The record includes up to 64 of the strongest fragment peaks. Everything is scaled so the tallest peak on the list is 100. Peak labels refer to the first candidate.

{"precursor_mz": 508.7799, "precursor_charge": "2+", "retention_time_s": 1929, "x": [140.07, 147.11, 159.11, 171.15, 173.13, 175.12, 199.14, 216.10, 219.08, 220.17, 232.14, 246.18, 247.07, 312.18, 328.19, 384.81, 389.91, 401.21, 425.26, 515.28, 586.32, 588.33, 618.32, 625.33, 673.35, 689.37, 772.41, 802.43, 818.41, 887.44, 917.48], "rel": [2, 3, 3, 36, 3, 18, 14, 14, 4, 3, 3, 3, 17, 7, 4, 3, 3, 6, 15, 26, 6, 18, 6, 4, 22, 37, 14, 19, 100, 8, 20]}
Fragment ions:
- 175.12: y1 +R
- 312.18: y2 +H
- 425.26: y3 +I
- 588.33: y4 +Y
- 689.37: y5 +T
- 818.41: y6 +E
- 917.48: y7 +V
- 199.14: b2 +VV
- 328.19: b3 +E
- 171.15: a2
Best match: VVETYIHR (almost certain, 99%)
PTMs: none | Formula: C46H73N13O13 | Bonds covered: 7 of 7 | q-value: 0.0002 | Observed mass: 1015.545 Da | Order not fixed by the main ion series: none

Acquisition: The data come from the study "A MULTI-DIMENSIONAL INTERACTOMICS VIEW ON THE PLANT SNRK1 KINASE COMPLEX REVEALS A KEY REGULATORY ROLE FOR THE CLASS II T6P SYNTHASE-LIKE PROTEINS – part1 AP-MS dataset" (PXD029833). The sample was prepared from Arabidopsis thaliana. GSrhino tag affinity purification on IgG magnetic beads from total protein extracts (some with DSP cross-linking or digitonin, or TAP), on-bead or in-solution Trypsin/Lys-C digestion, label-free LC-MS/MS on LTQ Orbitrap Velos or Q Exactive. Proteins were proteolysed with trypsin.